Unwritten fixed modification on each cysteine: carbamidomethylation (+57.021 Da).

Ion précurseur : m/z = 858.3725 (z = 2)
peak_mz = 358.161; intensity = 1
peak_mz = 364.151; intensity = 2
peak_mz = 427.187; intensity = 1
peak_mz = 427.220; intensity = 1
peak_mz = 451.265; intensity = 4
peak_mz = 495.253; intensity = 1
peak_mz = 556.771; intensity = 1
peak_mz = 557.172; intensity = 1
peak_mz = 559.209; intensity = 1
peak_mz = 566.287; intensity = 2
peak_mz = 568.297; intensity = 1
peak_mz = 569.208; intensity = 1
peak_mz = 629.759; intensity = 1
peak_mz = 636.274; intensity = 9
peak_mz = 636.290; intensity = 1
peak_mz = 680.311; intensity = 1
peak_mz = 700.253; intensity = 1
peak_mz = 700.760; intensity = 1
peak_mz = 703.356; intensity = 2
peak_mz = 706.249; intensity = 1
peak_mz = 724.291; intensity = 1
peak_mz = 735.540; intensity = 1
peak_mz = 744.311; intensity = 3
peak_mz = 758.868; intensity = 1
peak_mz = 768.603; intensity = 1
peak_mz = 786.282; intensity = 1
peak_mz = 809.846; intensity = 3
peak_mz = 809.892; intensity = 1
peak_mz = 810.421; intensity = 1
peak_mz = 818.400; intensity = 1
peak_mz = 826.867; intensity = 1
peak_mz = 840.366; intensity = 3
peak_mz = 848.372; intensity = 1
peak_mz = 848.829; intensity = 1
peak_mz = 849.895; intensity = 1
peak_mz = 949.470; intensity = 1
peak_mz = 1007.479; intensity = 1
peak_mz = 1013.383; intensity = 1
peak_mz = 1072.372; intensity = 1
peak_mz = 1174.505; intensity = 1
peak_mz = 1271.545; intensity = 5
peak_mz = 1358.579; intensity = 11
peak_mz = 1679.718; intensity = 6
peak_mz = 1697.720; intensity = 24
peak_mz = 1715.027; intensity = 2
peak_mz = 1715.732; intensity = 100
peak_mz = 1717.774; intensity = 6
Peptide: EVESPY[+79.9663]EVHDYIR
Confidence in the match: confident, 99%
Alternatives: none
PTMs: phosphorylation on Y6
Source protein: GRB10-interacting GYF protein 2 (GIGYF2, Q6Y7W6)
Taxon: Homo sapiens
Stretches of unproven order: E1-V2, Y6-V8, Y11-R13
Interpreted peaks:
358.161 b3
427.187 b4-H2O
451.265 y3
566.287 y4
636.274 y9++
703.356 y5
744.311 y11++
1013.383 b8
1174.505 y8
1271.545 y9
1358.579 y10
1715.732 parent

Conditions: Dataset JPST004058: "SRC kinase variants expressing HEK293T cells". Sample origin: Homo sapiens. The protease here was trypsin.